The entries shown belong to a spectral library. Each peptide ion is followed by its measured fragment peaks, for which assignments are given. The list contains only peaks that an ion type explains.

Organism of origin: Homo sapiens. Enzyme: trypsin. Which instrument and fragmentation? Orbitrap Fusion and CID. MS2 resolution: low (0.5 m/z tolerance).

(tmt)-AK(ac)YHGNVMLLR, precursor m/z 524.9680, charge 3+
386.4; I=0.51 "b4++",
401.1; I=0.13 "y3",
414.8; I=0.41 "b5++",
470.2; I=0.13 "y8++",
471.8; I=1.00 "b6++",
631.4; I=0.23 "y5",
634.3; I=0.41 "b3",
635.4; I=0.12 "b3 isotope",
643.4; I=0.56 "b9++",
700.0; I=0.12 "b10++",
745.3; I=0.25 "y6",
802.4; I=0.76 "y7",
803.5; I=0.16 "y7 isotope"
Conf.: almost certain, 99%

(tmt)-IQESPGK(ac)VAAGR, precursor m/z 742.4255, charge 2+
343.2; I=0.28 "b1",
600.3; I=0.77 "b3",
625.4; I=0.57 "y6-H2O",
659.4; I=0.23 "a4",
687.4; I=0.54 "b4",
688.5; I=0.28 "b4 isotope",
700.4; I=0.49 "y7",
701.5; I=0.22 "y7 isotope",
733.2; I=1.00 "parent-H2O++",
797.4; I=0.57 "y8",
884.5; I=0.90 "y9",
1011.6; I=0.26 "b7",
1013.6; I=0.38 "y10",
1141.7; I=0.67 "y11"
Conf.: almost certain, 99%

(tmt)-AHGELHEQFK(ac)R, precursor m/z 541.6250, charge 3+
312.7; I=0.14 "b4++",
369.3; I=0.11 "b5++",
437.8; I=0.57 "b6++",
443.8; I=0.78 "y6++",
491.3; I=0.07 "y7-H2O++",
492.2; I=0.17 "y3",
493.1; I=0.08 "y3 isotope",
495.3; I=0.07 "b3",
500.5; I=1.00 "y7++",
502.4; I=0.56 "b7++",
535.7; I=0.61 "parent-H2O+++",
566.3; I=0.14 "b8++",
620.3; I=0.49 "y4",
624.3; I=0.90 "b4",
639.7; I=0.15 "b9++",
725.0; I=0.19 "b10++",
737.4; I=0.62 "b5",
738.4; I=0.09 "b5 isotope",
749.4; I=0.91 "y5",
750.5; I=0.13 "y5 isotope",
886.5; I=0.12 "y6"
Conf.: almost certain, 99%